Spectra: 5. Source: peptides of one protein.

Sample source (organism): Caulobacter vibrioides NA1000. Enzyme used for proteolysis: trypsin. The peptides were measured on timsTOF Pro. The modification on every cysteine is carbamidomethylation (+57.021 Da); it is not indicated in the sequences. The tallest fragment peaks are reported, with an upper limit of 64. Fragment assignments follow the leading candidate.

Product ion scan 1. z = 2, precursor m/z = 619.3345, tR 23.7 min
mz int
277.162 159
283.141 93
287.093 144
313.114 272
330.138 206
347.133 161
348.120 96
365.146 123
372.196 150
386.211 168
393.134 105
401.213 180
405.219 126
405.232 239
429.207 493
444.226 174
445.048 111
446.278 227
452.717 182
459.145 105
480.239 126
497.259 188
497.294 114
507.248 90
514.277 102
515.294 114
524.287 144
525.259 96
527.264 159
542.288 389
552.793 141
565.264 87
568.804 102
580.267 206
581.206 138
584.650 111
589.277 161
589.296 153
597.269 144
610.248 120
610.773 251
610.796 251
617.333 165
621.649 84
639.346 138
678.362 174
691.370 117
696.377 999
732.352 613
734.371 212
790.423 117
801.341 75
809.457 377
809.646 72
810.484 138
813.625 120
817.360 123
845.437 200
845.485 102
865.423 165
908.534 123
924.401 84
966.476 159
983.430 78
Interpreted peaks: {"696.38": "y6", "809.46": "y7 +L", "405.23": "y7 2+", "908.53": "y8 +V", "568.80": "y10 2+ +NN", "330.14": "b3 +TNN", "429.21": "b4 +V", "542.29": "b5 +L", "639.35": "b6 +P", "678.36": "y6-H2O", "313.11": "b3-NH3", "524.29": "b5-H2O", "525.26": "b5-NH3", "401.21": "a4"}
Peptide call: TNNVLPSTVHR
Confidence: 0.99

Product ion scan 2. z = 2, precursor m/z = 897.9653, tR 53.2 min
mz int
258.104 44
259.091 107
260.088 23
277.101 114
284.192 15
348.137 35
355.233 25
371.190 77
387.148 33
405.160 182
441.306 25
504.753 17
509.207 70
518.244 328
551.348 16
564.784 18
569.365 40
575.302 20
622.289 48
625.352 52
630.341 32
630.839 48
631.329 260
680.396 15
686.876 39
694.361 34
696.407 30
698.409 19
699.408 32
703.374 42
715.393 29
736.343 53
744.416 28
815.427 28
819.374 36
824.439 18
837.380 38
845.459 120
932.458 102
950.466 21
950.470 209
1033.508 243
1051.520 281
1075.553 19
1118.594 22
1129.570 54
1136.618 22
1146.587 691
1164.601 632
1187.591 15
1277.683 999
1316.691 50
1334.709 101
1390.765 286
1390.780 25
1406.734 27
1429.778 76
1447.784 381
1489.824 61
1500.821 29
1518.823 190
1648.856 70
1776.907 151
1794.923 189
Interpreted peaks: {"277.10": "y2 +EE", "348.14": "y3 +A", "405.16": "y4 +G", "518.24": "y5 +L", "631.33": "y6 +L", "744.42": "y7 +L", "845.46": "y8 +T", "509.21": "b6", "622.29": "b7 +I", "736.34": "b8 +N", "837.38": "b9 +T", "950.47": "b10 +I", "1051.52": "b11 +T", "1164.60": "b12 +L", "1277.68": "b13 +L", "1390.77": "b14 +L", "1447.78": "b15 +G", "1518.82": "b16 +A", "824.44": "b17 2+ +E", "259.09": "y2-H2O", "387.15": "y4-H2O", "1648.86": "y16-H2O", "819.37": "b9-H2O", "932.46": "b10-H2O", "1033.51": "b11-H2O", "1146.59": "b12-H2O", "630.34": "b13-H2O 2+", "630.84": "b13-NH3 2+", "686.88": "b14-H2O 2+", "1429.78": "b15-H2O", "715.39": "b15-H2O 2+", "1500.82": "b16-H2O", "815.43": "b17-H2O 2+", "1794.92": "p", "355.23": "int(LLGA)", "371.19": "int(LGAE)", "441.31": "int(ITLL)"}
Peptide call: AGAHGDINTITLLLGAEE
Confidence: 0.99

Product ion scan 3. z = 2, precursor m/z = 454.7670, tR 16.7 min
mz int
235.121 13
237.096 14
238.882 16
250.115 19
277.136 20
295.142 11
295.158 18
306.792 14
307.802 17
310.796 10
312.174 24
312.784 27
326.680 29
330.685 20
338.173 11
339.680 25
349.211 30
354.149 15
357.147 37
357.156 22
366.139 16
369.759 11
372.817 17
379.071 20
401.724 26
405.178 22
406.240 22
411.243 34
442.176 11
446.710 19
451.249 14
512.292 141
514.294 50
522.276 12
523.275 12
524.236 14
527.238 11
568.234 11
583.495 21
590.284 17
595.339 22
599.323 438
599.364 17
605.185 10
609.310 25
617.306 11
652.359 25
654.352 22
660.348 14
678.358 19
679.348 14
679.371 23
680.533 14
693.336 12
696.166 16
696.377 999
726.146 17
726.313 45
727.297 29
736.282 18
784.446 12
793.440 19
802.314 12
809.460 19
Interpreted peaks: {"312.17": "y2 +HR", "411.24": "y3 +V", "512.29": "y4 +T", "599.32": "y5 +S", "696.38": "y6 +P", "809.46": "y7 +L", "678.36": "y6-H2O", "679.35": "y6-NH3"}
Peptide call: VLPSTVHR
Confidence: 0.99

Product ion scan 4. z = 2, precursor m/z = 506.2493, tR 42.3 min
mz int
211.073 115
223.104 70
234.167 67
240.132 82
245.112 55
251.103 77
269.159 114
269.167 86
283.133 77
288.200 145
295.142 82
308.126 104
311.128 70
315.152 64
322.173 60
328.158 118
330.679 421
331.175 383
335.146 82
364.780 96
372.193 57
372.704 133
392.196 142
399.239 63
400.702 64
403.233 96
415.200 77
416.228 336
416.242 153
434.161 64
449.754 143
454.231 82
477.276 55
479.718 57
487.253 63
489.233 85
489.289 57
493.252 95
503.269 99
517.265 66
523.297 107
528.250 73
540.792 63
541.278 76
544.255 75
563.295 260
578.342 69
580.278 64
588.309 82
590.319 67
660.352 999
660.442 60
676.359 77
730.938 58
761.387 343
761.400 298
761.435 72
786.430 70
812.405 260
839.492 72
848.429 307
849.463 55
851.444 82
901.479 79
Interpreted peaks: {"269.16": "y2 +LH", "416.23": "y3 +F", "563.30": "y4 +F", "660.35": "y5 +P", "330.68": "y5 2+", "761.40": "y6 +T", "848.43": "y7 +S", "251.10": "b2 +YS", "372.19": "y6-H2O 2+", "223.10": "a2", "392.20": "int(PFF)"}
Peptide call: YSTPFFLH
Confidence: 0.99

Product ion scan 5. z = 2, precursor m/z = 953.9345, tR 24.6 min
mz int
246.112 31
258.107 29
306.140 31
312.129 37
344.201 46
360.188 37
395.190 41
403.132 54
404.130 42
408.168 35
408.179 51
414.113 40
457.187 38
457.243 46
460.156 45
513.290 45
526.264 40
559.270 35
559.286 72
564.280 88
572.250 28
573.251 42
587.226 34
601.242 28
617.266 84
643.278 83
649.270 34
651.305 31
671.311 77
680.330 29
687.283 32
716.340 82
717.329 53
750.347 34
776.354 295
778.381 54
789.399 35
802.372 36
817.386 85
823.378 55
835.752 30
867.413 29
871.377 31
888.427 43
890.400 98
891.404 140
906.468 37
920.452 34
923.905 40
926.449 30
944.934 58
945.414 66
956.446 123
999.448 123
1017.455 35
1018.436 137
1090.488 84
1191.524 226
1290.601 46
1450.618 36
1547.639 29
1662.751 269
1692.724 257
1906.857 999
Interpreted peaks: {"408.18": "y3 +YPE", "564.28": "y4 +R", "776.35": "y6 +PD", "890.40": "y7 +N", "1090.49": "y9 +AE", "1191.52": "y10 +T", "1290.60": "y11 +V", "1450.62": "y12 +C", "1692.72": "y14 +QN", "457.24": "b4", "617.27": "b5 +C", "716.34": "b6 +V", "817.39": "b7 +T", "888.43": "b8 +A", "1017.46": "b9 +E", "750.35": "b13 2+", "1662.75": "b14 +Y", "1547.64": "y13-NH3", "999.45": "b9-H2O", "823.38": "b14-NH3 2+", "944.93": "p-H2O 2+", "945.41": "p-NH3 2+", "1906.86": "p"}
Peptide call: TLQNCVTAENPDRYPE
Confidence: 0.99

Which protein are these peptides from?
2-oxoglutarate-dependent ethylene/succinate-forming enzyme (CCNA_00200, A0A0H3C4P2).

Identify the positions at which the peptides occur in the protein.
AGAHGDINTITLLLGAEE (187-204), TNNVLPSTVHR (238-248), VLPSTVHR (241-248), YSTPFFLH (262-269), TLQNCVTAENPDRYPE (278-293).

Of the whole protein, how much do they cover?
The coverage comes to 53 of 311 residues, or 17%.